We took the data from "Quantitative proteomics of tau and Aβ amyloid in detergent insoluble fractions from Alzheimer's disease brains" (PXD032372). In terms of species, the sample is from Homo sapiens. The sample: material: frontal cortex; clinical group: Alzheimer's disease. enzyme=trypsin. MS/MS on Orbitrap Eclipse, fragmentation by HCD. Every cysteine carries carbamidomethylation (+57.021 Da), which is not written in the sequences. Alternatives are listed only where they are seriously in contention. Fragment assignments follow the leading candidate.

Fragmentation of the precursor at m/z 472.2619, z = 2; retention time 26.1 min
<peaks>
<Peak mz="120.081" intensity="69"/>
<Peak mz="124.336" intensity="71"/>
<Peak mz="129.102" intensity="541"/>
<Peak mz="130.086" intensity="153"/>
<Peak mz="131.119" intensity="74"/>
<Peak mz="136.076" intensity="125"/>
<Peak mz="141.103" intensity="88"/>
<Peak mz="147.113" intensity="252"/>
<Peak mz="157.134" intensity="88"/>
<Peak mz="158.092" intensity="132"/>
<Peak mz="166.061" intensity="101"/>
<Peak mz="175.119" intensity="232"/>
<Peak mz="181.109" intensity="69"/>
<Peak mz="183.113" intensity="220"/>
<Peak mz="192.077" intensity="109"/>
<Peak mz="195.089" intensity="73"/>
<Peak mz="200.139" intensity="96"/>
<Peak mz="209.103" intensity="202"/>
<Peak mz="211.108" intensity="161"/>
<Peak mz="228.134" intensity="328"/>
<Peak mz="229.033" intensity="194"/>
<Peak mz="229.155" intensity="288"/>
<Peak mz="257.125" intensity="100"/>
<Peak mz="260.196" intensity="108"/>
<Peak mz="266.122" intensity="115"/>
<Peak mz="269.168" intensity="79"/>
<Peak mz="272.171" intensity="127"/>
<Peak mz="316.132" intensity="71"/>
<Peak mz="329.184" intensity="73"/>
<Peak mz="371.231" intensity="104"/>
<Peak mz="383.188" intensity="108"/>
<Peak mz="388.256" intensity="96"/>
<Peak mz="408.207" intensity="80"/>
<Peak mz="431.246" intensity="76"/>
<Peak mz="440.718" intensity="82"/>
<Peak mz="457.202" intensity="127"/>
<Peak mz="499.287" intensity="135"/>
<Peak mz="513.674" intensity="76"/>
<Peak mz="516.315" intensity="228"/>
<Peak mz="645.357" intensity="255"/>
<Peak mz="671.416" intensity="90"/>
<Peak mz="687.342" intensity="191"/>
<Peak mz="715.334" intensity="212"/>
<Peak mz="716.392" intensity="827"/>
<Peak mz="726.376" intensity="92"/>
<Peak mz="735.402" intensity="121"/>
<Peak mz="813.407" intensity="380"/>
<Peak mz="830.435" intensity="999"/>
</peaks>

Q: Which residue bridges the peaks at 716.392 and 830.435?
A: Taking the difference yields 114.043, in agreement with asparagine (N), residue mass 114.043.

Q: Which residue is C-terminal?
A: The residue is lysine (K).

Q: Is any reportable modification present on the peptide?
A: No modifications to list.

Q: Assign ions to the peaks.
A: y(1) at 147.113 | y(2) at 260.196 | y(3) at 388.256 | y(4) at 516.315 | y(5) at 645.357 | y(6) at 716.392 | y(7) at 830.435 | b(2) at 228.134 | y(1)-H2O at 129.102 | y(1)-NH3 at 130.086 | y(3)-NH3 at 371.231 | y(4)-NH3 at 499.287 | y(7)-NH3 at 813.407 | b(2)-NH3 at 211.108 | a(2) at 200.139 | int(QQ) at 257.125 | int(AEQQ) at 457.202

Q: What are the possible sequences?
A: {"INAEQQLK": "99%"}

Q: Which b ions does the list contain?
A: b2.

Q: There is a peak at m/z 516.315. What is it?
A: m/z 516.315 is due to y(4), that is, the last 4 residues (QQLK), charge 1+.

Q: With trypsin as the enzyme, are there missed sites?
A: The peptide contains none.

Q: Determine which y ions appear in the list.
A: y1, y2, y3, y4, y5, y6 and y7.